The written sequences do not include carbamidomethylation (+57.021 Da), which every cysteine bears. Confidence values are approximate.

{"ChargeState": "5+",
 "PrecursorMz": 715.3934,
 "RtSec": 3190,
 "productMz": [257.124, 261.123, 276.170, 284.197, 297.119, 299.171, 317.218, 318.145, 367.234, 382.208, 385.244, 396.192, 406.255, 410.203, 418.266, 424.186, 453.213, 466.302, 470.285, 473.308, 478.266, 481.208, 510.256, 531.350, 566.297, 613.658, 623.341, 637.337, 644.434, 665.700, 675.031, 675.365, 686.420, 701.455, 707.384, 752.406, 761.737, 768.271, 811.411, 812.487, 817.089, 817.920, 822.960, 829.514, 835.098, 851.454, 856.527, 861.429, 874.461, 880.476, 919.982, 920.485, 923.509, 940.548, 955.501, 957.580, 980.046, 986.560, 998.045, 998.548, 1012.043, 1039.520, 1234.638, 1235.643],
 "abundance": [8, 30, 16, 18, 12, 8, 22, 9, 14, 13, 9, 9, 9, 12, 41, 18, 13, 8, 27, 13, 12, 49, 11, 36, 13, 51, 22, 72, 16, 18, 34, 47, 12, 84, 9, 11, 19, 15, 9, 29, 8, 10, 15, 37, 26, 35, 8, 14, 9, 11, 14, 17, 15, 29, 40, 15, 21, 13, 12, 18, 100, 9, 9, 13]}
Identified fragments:
- 317.218: y3
- 418.266: y4
- 531.350: y5
- 644.434: y6
- 701.455: y7
- 829.514: y8
- 957.580: y9
- 276.170: b2
- 851.454: b15^2
- 919.982: b16^2
- 613.658: b16^3
- 955.501: b17^2
- 637.337: b17^3
- 1012.043: b18^2
- 675.031: b18^3
- 707.384: b19^3
- 761.737: b20^3
- 835.098: b22^3
- 812.487: y8-NH3
- 406.255: y8-H2O^2
- 940.548: y9-NH3
- 470.285: y9-H2O^2
- 257.124: internal QQ
- 261.123: internal PY
- 284.197: internal GLL
- 299.171: internal GIQ
- 385.244: internal GITL
- 424.186: internal PYY
- 481.208: internal PYYG
- 675.365: b18^3 isotope
- 920.485: b16^2 isotope
Suggested sequence: FKGEM(+15.99)QPGITLRDLVHAIPYYGIQQGLLTVAK (0.90)
PTMs: oxidation on M5
Elemental formula: C164H262N42O45S
Precursor error: +2.3 ppm
Intensity explained: 70%
Bond coverage: 15 of 31
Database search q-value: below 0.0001
Protein's organism: Aliivibrio salmonicida
Measured neutral mass: 3571.931 Da

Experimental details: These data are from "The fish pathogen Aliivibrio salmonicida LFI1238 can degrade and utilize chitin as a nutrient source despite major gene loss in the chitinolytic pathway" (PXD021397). Sample origin: Aliivibrio salmonicida LFI1238. Experimental condition: strain: LFI1238; medium: minimal medium with 1% beta-chitin as sole carbon source; time: mid-exponential phase. Enzymatic digestion was performed using trypsin. Instrument and fragmentation method: Q Exactive, HCD.